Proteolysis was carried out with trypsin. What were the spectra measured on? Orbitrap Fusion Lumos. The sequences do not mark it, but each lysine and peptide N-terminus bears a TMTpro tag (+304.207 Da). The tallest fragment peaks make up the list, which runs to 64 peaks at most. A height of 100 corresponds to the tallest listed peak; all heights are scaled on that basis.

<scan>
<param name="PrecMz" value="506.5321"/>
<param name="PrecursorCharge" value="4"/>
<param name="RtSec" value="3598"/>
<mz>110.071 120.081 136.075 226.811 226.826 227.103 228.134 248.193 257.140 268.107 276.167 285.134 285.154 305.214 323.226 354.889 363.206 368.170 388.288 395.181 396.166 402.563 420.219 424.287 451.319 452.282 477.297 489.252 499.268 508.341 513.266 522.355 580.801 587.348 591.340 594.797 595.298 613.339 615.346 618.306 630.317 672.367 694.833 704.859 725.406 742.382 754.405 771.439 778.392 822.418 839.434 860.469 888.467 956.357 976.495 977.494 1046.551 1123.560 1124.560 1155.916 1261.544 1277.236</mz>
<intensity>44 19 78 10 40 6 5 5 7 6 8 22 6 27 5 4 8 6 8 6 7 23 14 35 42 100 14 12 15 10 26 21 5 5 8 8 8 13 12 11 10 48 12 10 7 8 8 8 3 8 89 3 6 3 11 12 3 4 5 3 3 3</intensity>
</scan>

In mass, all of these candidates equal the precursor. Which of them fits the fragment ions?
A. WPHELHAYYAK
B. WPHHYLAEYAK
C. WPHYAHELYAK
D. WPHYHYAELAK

D, peptide WPHYHYAELAK. Number of matched b and y ions: 4 for A, 5 for B, 5 for C and 9 for D.

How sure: 99%
Identified fragments: 110.07 imm H, 136.08 imm Y, 305.21 tag ion, 363.21 b_3++, 451.32 y_1+, 513.27 b_5++, 522.36 y_2+, 594.80 b_6++, 595.30 b_6++ M+1, 630.32 b_7++, 694.83 b_8++, 725.41 b_3+, 742.38 b_9-H2O++, 860.47 a_4+, 888.47 b_4+
Another precursor seems to contribute: FYGVQFHPEVTHTR, 4+, precursor 506.27. Ions: 276.17 y_2+, 613.34 y_5+, 615.35 b_2+, 672.37 b_3+, 771.44 b_4+, 839.43 y_7+, 976.50 y_8+, 1123.56 y_9+